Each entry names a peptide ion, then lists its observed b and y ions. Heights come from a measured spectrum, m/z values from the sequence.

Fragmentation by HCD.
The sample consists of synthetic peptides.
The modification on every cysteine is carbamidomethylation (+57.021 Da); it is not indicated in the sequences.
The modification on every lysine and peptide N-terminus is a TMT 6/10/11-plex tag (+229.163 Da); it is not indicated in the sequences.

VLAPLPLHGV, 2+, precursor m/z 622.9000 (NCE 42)
312.167 47 y3
329.239 30 b1
425.251 2 y4
442.323 40 b2
513.360 100 b3
522.303 6 y5
610.413 13 b4
723.497 65 b5
820.549 3 b6
933.633 9 b7

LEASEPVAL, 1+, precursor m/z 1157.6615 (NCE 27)
343.254 6 b1
399.260 6 y4
472.297 14 b2
543.334 14 b3
630.366 15 b4
759.409 100 b5
815.415 1 y8
856.461 7 b6
955.530 26 b7
1026.567 28 b8

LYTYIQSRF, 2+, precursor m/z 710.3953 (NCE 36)
166.086 5 y1
322.187 5 y2
343.254 54 b1
409.219 8 y3
506.318 64 b2
537.278 10 y4
607.365 57 b3
627.856 31 b8 2+
650.362 11 y5
770.429 100 b4
813.425 19 y6
883.513 48 b5
914.473 42 y7
1011.571 23 b6
1077.536 70 y8
1098.603 13 b7

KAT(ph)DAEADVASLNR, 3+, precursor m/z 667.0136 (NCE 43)
175.119 90 y1
289.162 11 y2
294.218 35 b1 2+
329.736 18 b2 2+
402.246 6 y3
477.757 20 b4 2+
489.278 24 y4
513.275 6 b5 2+
560.315 38 y5
577.797 4 b6 2+
587.428 8 b1
613.315 9 b7 2+
659.383 100 y6
670.829 17 b8 2+
774.410 22 y7
845.448 31 y8
974.490 13 y9
1045.527 47 y10
1160.554 10 y11

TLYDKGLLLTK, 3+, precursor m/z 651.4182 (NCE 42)
331.218 71 b1
376.276 69 y1
444.302 51 b2
477.323 81 y2
540.329 12 b5 2+
568.839 43 b6 2+
590.407 63 y3
607.365 23 b3
615.931 80 y7 2+
625.381 59 b7 2+
673.445 10 y8 2+
681.924 52 b8 2+
703.492 48 y4
722.392 100 b4
738.466 19 b9 2+
754.976 17 y9 2+
788.989 9 b10 2+
811.518 17 y10 2+
816.576 10 y5
873.597 34 y6
1136.672 5 b6
1249.756 5 b7
1362.840 6 b8